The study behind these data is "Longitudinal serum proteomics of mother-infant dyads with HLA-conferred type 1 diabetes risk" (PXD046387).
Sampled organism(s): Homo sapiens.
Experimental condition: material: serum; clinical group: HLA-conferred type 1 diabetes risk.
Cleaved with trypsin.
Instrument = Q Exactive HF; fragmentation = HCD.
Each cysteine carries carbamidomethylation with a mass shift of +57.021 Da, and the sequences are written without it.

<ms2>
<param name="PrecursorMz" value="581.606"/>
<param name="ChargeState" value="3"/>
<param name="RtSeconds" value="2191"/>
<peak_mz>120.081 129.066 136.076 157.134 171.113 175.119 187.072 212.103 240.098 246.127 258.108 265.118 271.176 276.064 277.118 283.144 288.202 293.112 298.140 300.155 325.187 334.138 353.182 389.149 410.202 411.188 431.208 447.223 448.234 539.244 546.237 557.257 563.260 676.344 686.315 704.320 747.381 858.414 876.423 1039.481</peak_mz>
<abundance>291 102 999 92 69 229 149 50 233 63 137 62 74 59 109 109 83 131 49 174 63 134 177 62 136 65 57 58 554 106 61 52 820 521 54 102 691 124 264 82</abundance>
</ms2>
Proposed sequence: EQLGEFYEALDCLR 99%
PTMs: only the fixed ones
Chemical formula: C76H115N19O26S
Theoretical neutral mass: 1741.7981 Da
Explained intensity: 93%
Bonds covered: 10 of 13
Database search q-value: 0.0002
Protein: Alpha-1-acid glycoprotein 1 (ORM1, P02763)
Residues: 154-167
Protein's organism: Homo sapiens
Fragment assignments:
- 120.081: imm(F)
- 136.076: imm(Y)
- 171.113: int. LG
- 175.119: y1
- 187.072: int. GE
- 240.098: b2-18
- 258.108: b2
- 265.118: int. YE-28
- 271.176: y2-17
- 276.064: int. DC
- 277.118: int. EF
- 288.202: y2
- 293.112: int. YE
- 300.155: int. LGE
- 334.138: int. GEF
- 353.182: b3-18
- 389.149: int. LDC
- 410.202: b4-18
- 411.188: b4-17
- 431.208: y3-17
- 447.223: int. LGEF
- 448.234: y3
- 539.244: b5-18
- 546.237: y4-17
- 557.257: b5
- 563.260: y4
- 676.344: y5
- 686.315: b6-18
- 704.320: b6
- 747.381: y6
- 858.414: y7-18
- 876.423: y7
- 1039.481: y8